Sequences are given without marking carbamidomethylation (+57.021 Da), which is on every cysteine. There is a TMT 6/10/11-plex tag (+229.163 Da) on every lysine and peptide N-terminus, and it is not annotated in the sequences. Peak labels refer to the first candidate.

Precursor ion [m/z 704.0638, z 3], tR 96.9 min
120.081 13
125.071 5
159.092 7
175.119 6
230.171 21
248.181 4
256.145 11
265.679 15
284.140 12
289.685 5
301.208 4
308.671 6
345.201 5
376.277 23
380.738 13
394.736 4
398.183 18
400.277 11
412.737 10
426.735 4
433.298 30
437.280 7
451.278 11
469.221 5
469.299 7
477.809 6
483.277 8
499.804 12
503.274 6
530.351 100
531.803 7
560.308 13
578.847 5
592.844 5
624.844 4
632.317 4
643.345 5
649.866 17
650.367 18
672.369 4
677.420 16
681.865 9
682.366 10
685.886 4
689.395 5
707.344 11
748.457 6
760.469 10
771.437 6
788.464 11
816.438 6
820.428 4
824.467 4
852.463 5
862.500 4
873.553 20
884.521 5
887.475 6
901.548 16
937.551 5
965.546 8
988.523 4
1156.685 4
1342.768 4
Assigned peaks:
120.081: Imm-F
159.092: Imm-W
230.171: tag ion
265.679: y3^2
376.277: y1
398.183: internal PWN
426.735: b5^2
433.298: y2
469.221: internal PWNA
483.277: b6^2
530.351: y3
531.803: b7^2
624.844: b8^2
677.420: y4
681.865: b9^2
682.366: b9^2+i
689.395: b4-CH4SO
748.457: y5
788.464: b5-CH4SO
824.467: a5
852.463: b5
862.500: y6
901.548: b6-CH4SO
937.551: a6
965.546: b6
Suggested sequence: RM[+15.9949]YGVLPWNAFPGK - almost certain, 99%
Mods: oxidation on M2; Elemental formula: C94[13C]8H154N22[15N]2O22S; Calculated monoisotopic mass: 2109.1599 Da; Bonds covered: 9 of 13; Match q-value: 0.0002; Termini: one end was not made by the enzyme; Residues whose order the peaks leave open: R1-V5

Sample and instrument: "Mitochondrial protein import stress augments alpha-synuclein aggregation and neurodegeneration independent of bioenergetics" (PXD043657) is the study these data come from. Derived from Mus musculus. Experimental condition: material: spinal cord, Triton X-100 insoluble fraction; extract: 0.5% Triton X-100 insoluble fraction. Digest: trypsin. The experiment used Orbitrap Fusion Lumos as its mass spectrometer.